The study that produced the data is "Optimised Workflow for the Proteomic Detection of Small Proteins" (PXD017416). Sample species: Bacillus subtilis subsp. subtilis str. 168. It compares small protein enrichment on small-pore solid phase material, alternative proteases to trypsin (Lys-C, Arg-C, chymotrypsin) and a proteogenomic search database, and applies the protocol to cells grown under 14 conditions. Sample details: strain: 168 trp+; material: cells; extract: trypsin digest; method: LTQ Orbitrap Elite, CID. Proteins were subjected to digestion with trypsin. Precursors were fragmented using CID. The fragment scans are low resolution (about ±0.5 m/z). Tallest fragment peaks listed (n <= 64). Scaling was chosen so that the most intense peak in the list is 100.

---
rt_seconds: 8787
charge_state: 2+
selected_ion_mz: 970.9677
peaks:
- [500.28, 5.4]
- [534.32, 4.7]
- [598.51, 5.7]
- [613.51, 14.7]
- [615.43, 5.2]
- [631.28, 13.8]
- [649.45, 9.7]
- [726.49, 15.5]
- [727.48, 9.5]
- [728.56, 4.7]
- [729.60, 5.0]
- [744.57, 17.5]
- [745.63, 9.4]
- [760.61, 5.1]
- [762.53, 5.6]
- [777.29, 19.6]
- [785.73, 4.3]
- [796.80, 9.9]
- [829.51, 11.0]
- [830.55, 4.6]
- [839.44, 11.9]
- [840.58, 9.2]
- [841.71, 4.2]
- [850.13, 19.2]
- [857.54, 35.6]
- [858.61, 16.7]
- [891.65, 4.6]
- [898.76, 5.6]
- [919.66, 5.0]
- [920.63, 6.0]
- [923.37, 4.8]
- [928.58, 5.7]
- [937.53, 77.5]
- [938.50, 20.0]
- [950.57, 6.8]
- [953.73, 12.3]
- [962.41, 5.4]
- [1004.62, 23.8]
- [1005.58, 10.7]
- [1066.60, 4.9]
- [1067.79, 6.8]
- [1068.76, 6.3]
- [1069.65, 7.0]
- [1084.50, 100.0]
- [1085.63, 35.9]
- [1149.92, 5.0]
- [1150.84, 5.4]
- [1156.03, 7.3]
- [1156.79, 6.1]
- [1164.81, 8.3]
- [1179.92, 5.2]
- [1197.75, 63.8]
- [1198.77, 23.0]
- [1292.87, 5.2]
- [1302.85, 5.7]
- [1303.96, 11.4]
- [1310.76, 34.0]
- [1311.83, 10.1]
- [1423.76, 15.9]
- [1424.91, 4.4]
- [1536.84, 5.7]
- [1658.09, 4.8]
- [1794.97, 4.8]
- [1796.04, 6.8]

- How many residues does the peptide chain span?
  Peptide length = 15 residues.

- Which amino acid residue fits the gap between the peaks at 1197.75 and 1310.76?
  Difference 113.01, in line with leucine or isoleucine (L/I) (residue mass 113.08).

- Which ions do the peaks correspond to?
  {"y4": 534.32, "y5 +D": 649.45, "y6 +Q": 777.29, "y7 +C[+57.0215]": 937.53, "y8 +F": 1084.50, "y9 +L": 1197.75, "y10 +L": 1310.76, "y11 +L": 1423.76, "y13²⁺ +FQ": 850.13, "b6": 744.57, "b7 +L": 857.54, "b8 +F": 1004.62, "b9 +C[+57.0215]": 1164.81, "b10 +Q": 1292.87, "b12 +DE": 1536.84, "y8-H2O": 1066.60, "b4-H2O": 500.28, "b5-H2O": 613.51, "b6-H2O": 726.49, "b7-H2O": 839.44, "a7": 829.51, "b5 or y5-H2O": 631.28, "b6 M+1": 745.63, "b7 M+1": 858.61, "y7 M+1": 938.50, "b8 M+1": 1005.58, "y8 M+1": 1085.63, "y9 M+1": 1198.77, "y10 M+1": 1311.83, "y11 M+1": 1424.91}

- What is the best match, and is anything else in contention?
  EIFQLLLFC[+57.0215]QDEEEK
ID confidence: 0.99

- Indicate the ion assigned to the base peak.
  The ion observed at m/z 1084.50 is y8. It represents the last 8 residues (FCQDEEEK), charge 1+.

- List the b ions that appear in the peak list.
  b6, b7, b8, b9, b10 and b12.

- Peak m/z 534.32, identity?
  Ion: y4. m/z: 534.32. Corresponds to the last 4 residues (EEEK), charge 1+.